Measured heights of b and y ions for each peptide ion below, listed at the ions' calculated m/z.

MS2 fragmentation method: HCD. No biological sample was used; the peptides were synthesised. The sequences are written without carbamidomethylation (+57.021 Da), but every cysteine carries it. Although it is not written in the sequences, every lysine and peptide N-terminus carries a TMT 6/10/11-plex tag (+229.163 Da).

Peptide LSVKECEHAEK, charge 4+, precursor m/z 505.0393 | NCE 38
343.25	6% = b1
357.21	24% = y4^2
376.28	34% = y1
421.73	1% = y5^2
430.29	7% = b2
443.81	21% = b4^2
481.27	38% = b8^3
496.93	1% = y8^3
501.75	3% = y6^2
508.33	40% = b5^2
529.35	3% = b3
547.96	7% = b10^3
558.97	6% = y10^3
576.36	79% = y3
588.35	29% = b6^2
652.87	100% = b7^2
713.41	7% = y4
721.40	5% = b8^2
744.90	1% = y8^2
756.92	2% = b9^2
821.44	1% = b10^2
842.46	1% = y5

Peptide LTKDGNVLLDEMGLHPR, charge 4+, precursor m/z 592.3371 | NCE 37
175.12	9% = y1
205.12	4% = y3^2
272.17	18% = y2
343.25	4% = b1
355.69	2% = y6^2
401.28	5% = b3^2
409.23	7% = y3
444.30	1% = b2
458.80	20% = b4^2
487.31	13% = b5^2
522.31	5% = y4
544.33	100% = b6^2
579.34	23% = y5
593.86	46% = b7^2
650.41	19% = b8^2
706.95	3% = b9^2
710.38	13% = y6
764.46	16% = b10^2
828.98	3% = b11^2
839.42	11% = y7
954.45	16% = y8
1067.53	11% = y9
1087.65	2% = b6
1180.61	1% = y10

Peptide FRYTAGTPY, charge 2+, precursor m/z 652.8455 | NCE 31
182.08	1% = y1
279.13	100% = y2
377.24	2% = b1
380.18	3% = y3
399.23	2% = b4^2
434.75	1% = b5^2
463.26	6% = b6^2
513.78	24% = b7^2
533.34	2% = b2
562.31	10% = b8^2
797.45	1% = b4
868.49	4% = b5
925.51	10% = b6
928.45	2% = y8
1026.56	51% = b7

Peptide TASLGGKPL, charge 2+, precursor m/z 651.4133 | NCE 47
229.15	34% = y2
331.22	92% = b1
402.26	73% = b2
489.29	100% = b3
537.34	7% = b7^2
586.41	9% = y3
602.37	29% = b4
643.43	7% = y4
659.39	31% = b5
700.46	19% = y5
716.41	29% = b6
813.54	5% = y6
900.57	5% = y7
971.61	3% = y8

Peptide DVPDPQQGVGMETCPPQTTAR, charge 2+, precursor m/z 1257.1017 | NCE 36
175.12	5% = y1
345.20	64% = b1
444.27	41% = b2
448.25	4% = y4
541.32	6% = b3
656.35	100% = b4
673.36	4% = y6
753.40	14% = b5
770.42	38% = y7
881.46	6% = b6
930.45	8% = y8
1009.52	7% = b7
1031.49	15% = y9
1066.54	6% = b8
1160.54	8% = y10
1165.61	5% = b9
1291.58	7% = y11
1348.60	26% = y12
1353.67	3% = b11
1447.67	6% = y13
1504.69	22% = y14
1632.75	6% = y15
1840.84	5% = b15
1857.86	48% = y17

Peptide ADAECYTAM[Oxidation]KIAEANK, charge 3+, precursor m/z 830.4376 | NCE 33
301.21	28% = b1
376.28	38% = y1
416.23	100% = b2
487.27	19% = b3
490.32	27% = y2
561.36	47% = y3
616.39	20% = y7^2
689.91	8% = y8^2
690.40	34% = y4
725.43	8% = y9^2
761.44	68% = y5
775.95	6% = y10^2
857.48	5% = y11^2
864.94	16% = b11^2
874.52	29% = y6
900.46	7% = b12^2
937.50	5% = y12^2
939.41	9% = b6
964.98	9% = b13^2
1002.02	2% = y13^2
1037.54	12% = y14^2
1040.46	5% = b7
1057.52	4% = b15^2
1095.05	4% = y15^2
1111.49	8% = b8

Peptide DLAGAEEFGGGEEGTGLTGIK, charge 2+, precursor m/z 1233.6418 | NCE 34
345.20	4% = b1
376.28	6% = y1
458.28	3% = b2
529.32	4% = b3
546.38	3% = y3
586.34	2% = b4
647.43	3% = y4
657.38	2% = b5
786.42	3% = b6
817.53	2% = y6
915.46	3% = b7
975.60	2% = y8
1062.53	1% = b8
1233.59	100% = b11

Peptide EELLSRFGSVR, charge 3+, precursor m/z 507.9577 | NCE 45
175.12	70% = y1
274.19	6% = y2
359.21	26% = b1
361.22	5% = y3
418.24	27% = y4
461.27	10% = y8^2
479.28	5% = b6^2
488.26	100% = b2
517.81	7% = y9^2
565.31	34% = y5
581.33	4% = b8^2
582.33	9% = y10^2
601.34	48% = b3
624.84	5% = b9^2
714.42	14% = b4
801.46	4% = b5